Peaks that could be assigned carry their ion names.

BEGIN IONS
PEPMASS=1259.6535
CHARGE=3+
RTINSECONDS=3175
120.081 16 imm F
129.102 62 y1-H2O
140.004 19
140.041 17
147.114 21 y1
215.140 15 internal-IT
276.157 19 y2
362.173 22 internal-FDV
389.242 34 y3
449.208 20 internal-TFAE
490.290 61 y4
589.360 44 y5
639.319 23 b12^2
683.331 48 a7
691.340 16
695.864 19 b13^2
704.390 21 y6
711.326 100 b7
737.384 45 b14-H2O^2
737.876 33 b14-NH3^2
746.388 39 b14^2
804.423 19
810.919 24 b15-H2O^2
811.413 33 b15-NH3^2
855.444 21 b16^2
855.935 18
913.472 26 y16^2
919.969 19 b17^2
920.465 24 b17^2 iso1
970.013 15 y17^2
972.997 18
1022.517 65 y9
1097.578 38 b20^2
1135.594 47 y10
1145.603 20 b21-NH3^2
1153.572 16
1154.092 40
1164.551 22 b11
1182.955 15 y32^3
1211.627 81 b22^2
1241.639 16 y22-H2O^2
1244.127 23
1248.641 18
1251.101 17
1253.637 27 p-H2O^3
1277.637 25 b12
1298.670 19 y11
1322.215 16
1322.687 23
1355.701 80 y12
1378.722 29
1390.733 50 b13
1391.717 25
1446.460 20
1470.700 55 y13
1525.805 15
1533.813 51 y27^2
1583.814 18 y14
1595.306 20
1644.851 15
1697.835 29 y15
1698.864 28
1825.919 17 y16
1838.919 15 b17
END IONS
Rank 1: MVSAANHPNIELITFAEIKNIDGYIGNFDVTLEK 99%
Theoretical neutral mass: 3775.9131 Da
Precursor error: +6.8 ppm
Bond coverage: 22 of 33
Species: Methanococcus maripaludis
Measured neutral mass: 3775.939 Da
Order not shown by the fragments: M1-V2, S3-H7, P8-E11, F15-A16, G26-F28

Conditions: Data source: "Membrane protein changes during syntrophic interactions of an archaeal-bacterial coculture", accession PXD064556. Species in the dataset: Nitratidesulfovibrio vulgaris str. Hildenborough and Methanococcus maripaludis S2. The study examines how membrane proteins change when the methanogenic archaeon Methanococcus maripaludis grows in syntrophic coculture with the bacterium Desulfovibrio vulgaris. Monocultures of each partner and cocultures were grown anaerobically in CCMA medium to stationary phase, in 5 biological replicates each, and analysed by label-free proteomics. Recorded for this sample: treatment: monoculture; material: whole cells; medium: CCMA medium, anaerobic, 37 °C; time: stationary phase. Protein digestion was performed with trypsin. These are HCD spectra acquired on Orbitrap Exploris 480.